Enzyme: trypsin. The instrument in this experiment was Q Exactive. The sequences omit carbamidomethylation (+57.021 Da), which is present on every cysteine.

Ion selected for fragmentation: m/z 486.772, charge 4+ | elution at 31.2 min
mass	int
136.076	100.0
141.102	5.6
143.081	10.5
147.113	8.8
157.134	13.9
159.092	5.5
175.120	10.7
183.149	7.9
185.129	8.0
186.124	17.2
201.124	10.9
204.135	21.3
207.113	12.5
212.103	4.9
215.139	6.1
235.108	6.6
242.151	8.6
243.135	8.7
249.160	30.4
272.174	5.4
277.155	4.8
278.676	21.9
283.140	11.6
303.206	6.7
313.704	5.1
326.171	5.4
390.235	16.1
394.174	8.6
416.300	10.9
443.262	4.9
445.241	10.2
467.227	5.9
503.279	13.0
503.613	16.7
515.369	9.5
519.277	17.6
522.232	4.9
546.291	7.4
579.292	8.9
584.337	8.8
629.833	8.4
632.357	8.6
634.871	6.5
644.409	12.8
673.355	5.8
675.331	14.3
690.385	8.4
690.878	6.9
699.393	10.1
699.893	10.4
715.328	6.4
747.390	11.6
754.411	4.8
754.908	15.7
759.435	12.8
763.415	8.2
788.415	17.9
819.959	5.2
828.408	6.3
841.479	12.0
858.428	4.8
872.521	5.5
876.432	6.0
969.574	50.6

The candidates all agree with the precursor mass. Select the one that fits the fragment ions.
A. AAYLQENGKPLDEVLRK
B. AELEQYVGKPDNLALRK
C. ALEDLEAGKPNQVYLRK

Best fit: A

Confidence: high, 99%
Explained peaks: 147.11 -> y1; 416.30 -> y3; 515.37 -> y4; 644.41 -> y5; 759.44 -> y6; 872.52 -> y7; 969.57 -> y8; 634.87 -> y11++; 699.39 -> y12++; 763.42 -> y13++; 819.96 -> y14++; 143.08 -> b2; 313.70 -> y5-H2O++; 690.39 -> y12-H2O++; 690.88 -> y12-NH3++; 754.41 -> y13-H2O++; 754.91 -> y13-NH3++; 326.17 -> int. PLD; 136.08 -> Y immonium; 699.89 -> y12++ isotope